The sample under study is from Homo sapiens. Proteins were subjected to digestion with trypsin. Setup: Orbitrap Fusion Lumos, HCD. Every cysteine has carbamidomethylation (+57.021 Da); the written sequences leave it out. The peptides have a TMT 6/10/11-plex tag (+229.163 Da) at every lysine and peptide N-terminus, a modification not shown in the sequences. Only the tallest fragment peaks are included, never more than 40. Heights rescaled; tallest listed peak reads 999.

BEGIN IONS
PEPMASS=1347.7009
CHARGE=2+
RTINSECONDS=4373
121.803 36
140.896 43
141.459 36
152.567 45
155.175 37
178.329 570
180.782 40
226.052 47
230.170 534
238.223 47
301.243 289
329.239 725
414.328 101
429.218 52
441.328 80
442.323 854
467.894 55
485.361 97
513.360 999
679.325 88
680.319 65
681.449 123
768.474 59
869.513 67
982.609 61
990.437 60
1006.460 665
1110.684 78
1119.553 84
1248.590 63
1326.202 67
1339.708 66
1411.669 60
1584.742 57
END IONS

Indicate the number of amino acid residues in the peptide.
Number of residues: 23.

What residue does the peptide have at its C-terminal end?
Arginine, R.

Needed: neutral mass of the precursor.
That works out to 2693.387 Da: (m/z − 1.00728) × 2.

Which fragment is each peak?
- y_6, 679.325
- y_9, 1006.460
- y_10, 1119.553
- y_14, 1584.742
- b_1, 329.239
- b_2, 442.323
- b_3, 513.360
- b_5, 681.449
- b_6, 768.474
- b_7, 869.513
- b_8, 982.609
- b_9, 1110.684
- a_1, 301.243
- a_2, 414.328
- a_3, 485.361
- intact tag, 230.170

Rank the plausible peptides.
  VLAPASTLQSSYQIPTENSMTAR - secure

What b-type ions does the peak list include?
b1, b2, b3, b5, b6, b7, b8 and b9.

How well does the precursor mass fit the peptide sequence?
m/z calculated: 1347.7021. Resulting error: -0.9 ppm.